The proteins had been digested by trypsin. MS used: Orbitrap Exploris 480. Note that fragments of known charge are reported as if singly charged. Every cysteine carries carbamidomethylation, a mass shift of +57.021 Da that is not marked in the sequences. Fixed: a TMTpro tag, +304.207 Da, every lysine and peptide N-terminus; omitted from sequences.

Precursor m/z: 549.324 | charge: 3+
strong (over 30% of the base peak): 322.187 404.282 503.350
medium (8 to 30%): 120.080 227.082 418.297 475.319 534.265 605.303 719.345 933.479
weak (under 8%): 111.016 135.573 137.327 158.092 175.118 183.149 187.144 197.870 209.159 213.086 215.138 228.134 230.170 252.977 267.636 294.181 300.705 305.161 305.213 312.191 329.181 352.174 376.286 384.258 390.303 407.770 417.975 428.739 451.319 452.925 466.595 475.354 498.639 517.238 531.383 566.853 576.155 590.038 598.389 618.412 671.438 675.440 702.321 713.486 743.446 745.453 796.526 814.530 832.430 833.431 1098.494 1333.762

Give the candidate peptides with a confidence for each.
VVPITLNAPDFR
ID confidence: 0.99
Alternatives: none

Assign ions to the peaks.
imm(F) = 120.080, y1-NH3 = 158.092, y1 = 175.118, internal IT-CO = 187.144, internal PD = 213.086, internal IT = 215.138, internal LN = 228.134, y4^2 = 267.636, internal PIT-H2O = 294.181, y2-NH3 = 305.161, tag ion = 305.213, internal PIT = 312.191, y2 = 322.187, internal TLN = 329.181, a1 = 376.286, b1 = 404.282, a2 = 475.354, b2 = 503.350, y4-NH3 = 517.238, y4 = 534.265, y5 = 605.303, y6-NH3 = 702.321, b4 = 713.486, y6 = 719.345, b5-H2O = 796.526, b5 = 814.530, y7 = 832.430, y8 = 933.479

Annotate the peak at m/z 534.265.
At m/z 534.265: y4, corresponding to the last 4 residues (PDFR), charge 1+.